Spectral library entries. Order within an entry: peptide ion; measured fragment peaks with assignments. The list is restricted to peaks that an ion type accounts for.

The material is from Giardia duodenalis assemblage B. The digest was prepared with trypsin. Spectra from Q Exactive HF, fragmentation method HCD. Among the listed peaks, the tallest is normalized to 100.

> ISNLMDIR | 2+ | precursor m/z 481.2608
{86.097, 100%} (Imm-L/I),{87.056, 11%} (Imm-N),{88.040, 5%} (Imm-D),{104.053, 5%} (Imm-M),{112.087, 2%} (Imm-R-NH3),
{173.128, 15%} (a2),{175.119, 11%} (y1),{183.112, 2%} (b2-H2O),{200.139, 4%} (int. NL-CO),{201.123, 7%} (b2),
{202.082, 2%} (int. SN),{228.135, 3%} (int. NL),{271.176, 3%} (y2-NH3),{288.202, 31%} (y2),{315.165, 4%} (b3),
{403.231, 5%} (y3),{534.270, 7%} (y4),{647.350, 5%} (y5),{761.396, 9%} (y6),{830.415, 2%} (y7-H2O),
{848.426, 13%} (y7)
Confidence: firm

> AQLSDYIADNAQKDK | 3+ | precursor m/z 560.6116
{129.102, 33%} (y1-H2O),{130.087, 10%} (y1-NH3),{136.076, 100%} (Imm-Y),{147.113, 16%} (y1),{183.076, 33%} (b2-NH3),
{200.103, 42%} (b2),{244.133, 6%} (y2-H2O),{313.188, 6%} (b3),{316.150, 10%} (int. LSD),{366.130, 13%} (int. SDY),
{479.215, 6%} (int. LSDY),{684.325, 15%} (y12^2),{703.367, 12%} (y6),{740.865, 7%} (y13^2),{818.401, 17%} (y7),
{889.438, 42%} (y8)
Confidence: firm

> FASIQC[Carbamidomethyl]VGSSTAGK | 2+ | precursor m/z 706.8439
{101.071, 28%} (Imm-Q),{120.081, 100%} (Imm-F),{129.102, 76%} (y1-H2O),{130.087, 25%} (y1-NH3),{133.043, 35%} (Imm-C(cam)),
{147.113, 53%} (y1),{191.117, 37%} (a2),{204.134, 27%} (y2),{219.113, 61%} (b2),{275.171, 18%} (y3),
{288.134, 59%} (b3-H2O),{306.145, 66%} (b3),{376.222, 14%} (y4),{401.217, 12%} (b4-H2O),{463.250, 14%} (y5),
{550.285, 18%} (y6),{607.307, 79%} (y7),{866.403, 68%} (y9),{976.457, 17%} (y10-H2O),{977.432, 44%} (y10-NH3),
{994.457, 64%} (y10),{1194.566, 20%} (y12)
Confidence: firm

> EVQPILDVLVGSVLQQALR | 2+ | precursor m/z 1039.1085
{175.119, 9%} (y1),{183.149, 22%} (int. PI-CO),{201.123, 11%} (a2),{211.109, 10%} (b2-H2O),{211.144, 13%} (int. PI),
{228.134, 6%} (int. VQ),{229.118, 9%} (b2),{288.203, 8%} (y2),{324.228, 9%} (int. PIL),{328.188, 4%} (int. LDV),
{339.165, 18%} (b3-H2O),{339.205, 4%} (int. QPI),{357.177, 17%} (b3),{359.241, 5%} (y3),{436.218, 4%} (b4-H2O),
{439.255, 35%} (int. PILD),{487.299, 10%} (y4),{538.324, 18%} (int. PILDV),{549.300, 13%} (b5-H2O),{550.287, 9%} (b5-NH3),
{567.312, 8%} (b5),{615.356, 12%} (y5),{651.408, 15%} (int. PILDVL),{662.390, 4%} (b6-H2O),{680.395, 5%} (b6),
{728.442, 17%} (y6),{777.415, 4%} (b7-H2O),{795.432, 4%} (b7),{827.510, 9%} (y7),{894.490, 12%} (b8),
{914.543, 21%} (y8),{916.048, 18%} (y17-H2O^2),{971.562, 100%} (y9),{1007.576, 7%} (b9),{1070.631, 61%} (y10),
{1106.645, 4%} (b10),{1183.714, 58%} (y11),{1282.786, 19%} (y12),{1397.809, 47%} (y13),{1510.891, 27%} (y14),
{1623.986, 5%} (y15),{1721.032, 47%} (y16)
Confidence: firm